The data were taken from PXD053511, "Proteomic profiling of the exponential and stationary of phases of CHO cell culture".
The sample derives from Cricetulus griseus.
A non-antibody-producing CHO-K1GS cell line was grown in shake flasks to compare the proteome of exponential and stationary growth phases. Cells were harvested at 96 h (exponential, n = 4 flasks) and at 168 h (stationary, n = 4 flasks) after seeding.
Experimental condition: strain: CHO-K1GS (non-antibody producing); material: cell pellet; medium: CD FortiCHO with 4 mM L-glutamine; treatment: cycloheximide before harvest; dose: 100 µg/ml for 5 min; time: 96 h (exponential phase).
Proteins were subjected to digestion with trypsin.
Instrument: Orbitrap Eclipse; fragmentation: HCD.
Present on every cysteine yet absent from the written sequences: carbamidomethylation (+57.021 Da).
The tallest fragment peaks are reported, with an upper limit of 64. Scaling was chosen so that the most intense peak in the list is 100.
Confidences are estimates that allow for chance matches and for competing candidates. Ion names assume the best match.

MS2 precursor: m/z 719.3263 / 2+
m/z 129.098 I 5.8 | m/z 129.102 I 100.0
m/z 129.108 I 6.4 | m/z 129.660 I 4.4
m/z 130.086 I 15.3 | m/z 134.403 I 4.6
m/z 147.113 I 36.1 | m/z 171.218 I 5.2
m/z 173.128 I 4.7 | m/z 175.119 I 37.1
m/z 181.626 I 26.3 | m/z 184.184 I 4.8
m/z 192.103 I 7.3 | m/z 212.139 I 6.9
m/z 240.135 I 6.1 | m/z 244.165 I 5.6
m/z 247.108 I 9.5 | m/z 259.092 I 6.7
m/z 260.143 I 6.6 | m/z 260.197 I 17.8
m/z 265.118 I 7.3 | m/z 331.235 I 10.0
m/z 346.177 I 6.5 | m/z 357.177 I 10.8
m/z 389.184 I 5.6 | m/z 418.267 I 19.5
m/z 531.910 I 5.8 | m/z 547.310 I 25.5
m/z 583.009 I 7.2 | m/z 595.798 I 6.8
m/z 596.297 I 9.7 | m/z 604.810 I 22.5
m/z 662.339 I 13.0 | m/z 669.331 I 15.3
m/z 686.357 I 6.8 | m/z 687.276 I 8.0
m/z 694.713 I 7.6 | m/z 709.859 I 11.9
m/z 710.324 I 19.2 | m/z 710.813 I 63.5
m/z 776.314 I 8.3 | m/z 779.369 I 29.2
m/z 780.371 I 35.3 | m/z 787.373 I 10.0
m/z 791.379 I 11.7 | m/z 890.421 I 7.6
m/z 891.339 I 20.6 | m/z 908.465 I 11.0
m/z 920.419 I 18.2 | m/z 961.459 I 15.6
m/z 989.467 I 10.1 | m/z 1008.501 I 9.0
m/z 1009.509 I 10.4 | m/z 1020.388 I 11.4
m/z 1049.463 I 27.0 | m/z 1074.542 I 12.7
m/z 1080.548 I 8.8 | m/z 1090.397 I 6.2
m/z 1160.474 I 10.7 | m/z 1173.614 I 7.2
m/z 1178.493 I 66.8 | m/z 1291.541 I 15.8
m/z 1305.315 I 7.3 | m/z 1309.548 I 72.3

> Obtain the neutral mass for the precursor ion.
The calculation (m/z − 1.00728) × 2 returns 1436.638 Da.

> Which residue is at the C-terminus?
K, that is, lysine.

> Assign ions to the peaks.
147.113 is y1 | 260.197 is y2 | 331.235 is y3 | 418.267 is y4 | 547.310 is y5 | 662.339 is y6 | 791.379 is y7 | 920.419 is y8 | 1049.463 is y9 | 1309.548 is y11 | 260.143 is b2 | 389.184 is b3 | 776.314 is b6 | 891.339 is b7 | 1020.388 is b8 | 1291.541 is b11 | 129.102 is y1-H2O | 130.086 is y1-NH3 | 1090.397 is b9-NH3 | 710.324 is precursor-H2O²⁺ | 710.813 is precursor-NH3²⁺ | 259.092 is internal EE

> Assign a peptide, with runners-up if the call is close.
KMEEEEDESALK (0.99)

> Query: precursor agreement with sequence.
The calculated m/z comes out at 719.3243, for an error of +2.8 ppm.

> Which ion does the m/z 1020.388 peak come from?
The peak at m/z 1020.388 is assigned to b8, which represents the first 8 residues (KMEEEEDE), charge 1+.

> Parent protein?
Lactase/phlorizin hydrolase (I79_003354, G3GZQ9), residues 690 to 701; it is shared, with other genes numbering 1.

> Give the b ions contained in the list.
b2, b3, b6, b7, b8 and b11.